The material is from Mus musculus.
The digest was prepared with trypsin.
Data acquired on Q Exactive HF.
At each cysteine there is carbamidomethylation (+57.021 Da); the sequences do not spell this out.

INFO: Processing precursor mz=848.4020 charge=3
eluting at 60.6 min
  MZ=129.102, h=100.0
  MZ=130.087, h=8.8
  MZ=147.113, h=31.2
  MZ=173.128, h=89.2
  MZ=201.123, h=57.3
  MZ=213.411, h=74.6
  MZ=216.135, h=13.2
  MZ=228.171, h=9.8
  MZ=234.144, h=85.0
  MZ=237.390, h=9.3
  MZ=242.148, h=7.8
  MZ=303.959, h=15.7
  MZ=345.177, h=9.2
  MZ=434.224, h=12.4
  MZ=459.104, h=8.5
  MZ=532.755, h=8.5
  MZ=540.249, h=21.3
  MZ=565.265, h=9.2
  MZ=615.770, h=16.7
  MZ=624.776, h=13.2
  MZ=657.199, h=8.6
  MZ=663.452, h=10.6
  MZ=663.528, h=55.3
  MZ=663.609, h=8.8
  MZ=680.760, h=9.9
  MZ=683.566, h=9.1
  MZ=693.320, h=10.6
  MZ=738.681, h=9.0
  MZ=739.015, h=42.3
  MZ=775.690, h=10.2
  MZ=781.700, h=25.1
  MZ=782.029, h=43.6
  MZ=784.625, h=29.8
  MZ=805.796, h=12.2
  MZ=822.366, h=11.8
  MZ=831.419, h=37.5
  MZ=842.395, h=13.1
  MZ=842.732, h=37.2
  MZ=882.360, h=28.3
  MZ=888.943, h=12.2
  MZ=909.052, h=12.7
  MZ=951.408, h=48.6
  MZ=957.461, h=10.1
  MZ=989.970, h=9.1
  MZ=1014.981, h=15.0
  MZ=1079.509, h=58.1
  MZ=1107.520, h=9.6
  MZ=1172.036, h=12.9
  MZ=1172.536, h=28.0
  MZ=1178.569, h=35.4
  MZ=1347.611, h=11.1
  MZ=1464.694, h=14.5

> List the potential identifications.
SLEGENHDPLSSVVKEEQMAESK, confident

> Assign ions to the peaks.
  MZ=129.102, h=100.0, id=y1-H2O
  MZ=130.087, h=8.8, id=y1-NH3
  MZ=147.113, h=31.2, id=y1
  MZ=173.128, h=89.2, id=a2
  MZ=201.123, h=57.3, id=b2
  MZ=213.411, h=74.6, id=n/a
  MZ=216.135, h=13.2, id=y2-H2O
  MZ=228.171, h=9.8, id=int(VK)
  MZ=234.144, h=85.0, id=y2
  MZ=237.390, h=9.3, id=n/a
  MZ=242.148, h=7.8, id=n/a
  MZ=303.959, h=15.7, id=n/a
  MZ=345.177, h=9.2, id=y3-H2O
  MZ=434.224, h=12.4, id=y4
  MZ=459.104, h=8.5, id=n/a
  MZ=532.755, h=8.5, id=n/a
  MZ=540.249, h=21.3, id=y9^2
  MZ=565.265, h=9.2, id=y5
  MZ=615.770, h=16.7, id=n/a
  MZ=624.776, h=13.2, id=b12-H2O^2
  MZ=657.199, h=8.6, id=n/a
  MZ=663.452, h=10.6, id=n/a
  MZ=663.528, h=55.3, id=n/a
  MZ=663.609, h=8.8, id=n/a
  MZ=680.760, h=9.9, id=n/a
  MZ=683.566, h=9.1, id=n/a
  MZ=693.320, h=10.6, id=y6
  MZ=738.681, h=9.0, id=y20^3
  MZ=739.015, h=42.3, id=n/a
  MZ=775.690, h=10.2, id=n/a
  MZ=781.700, h=25.1, id=y21^3
  MZ=782.029, h=43.6, id=y21^3 M+1
  MZ=784.625, h=29.8, id=n/a
  MZ=805.796, h=12.2, id=n/a
  MZ=822.366, h=11.8, id=y7
  MZ=831.419, h=37.5, id=y15^2
  MZ=842.395, h=13.1, id=prec-H2O^3
  MZ=842.732, h=37.2, id=prec-NH3^3
  MZ=882.360, h=28.3, id=b8
  MZ=888.943, h=12.2, id=y16^2
  MZ=909.052, h=12.7, id=n/a
  MZ=951.408, h=48.6, id=y8
  MZ=957.461, h=10.1, id=y17^2
  MZ=989.970, h=9.1, id=b18^2
  MZ=1014.981, h=15.0, id=n/a
  MZ=1079.509, h=58.1, id=y9
  MZ=1107.520, h=9.6, id=y20^2
  MZ=1172.036, h=12.9, id=y21^2
  MZ=1172.536, h=28.0, id=y21^2 M+1
  MZ=1178.569, h=35.4, id=y10
  MZ=1347.611, h=11.1, id=b13-H2O
  MZ=1464.694, h=14.5, id=b14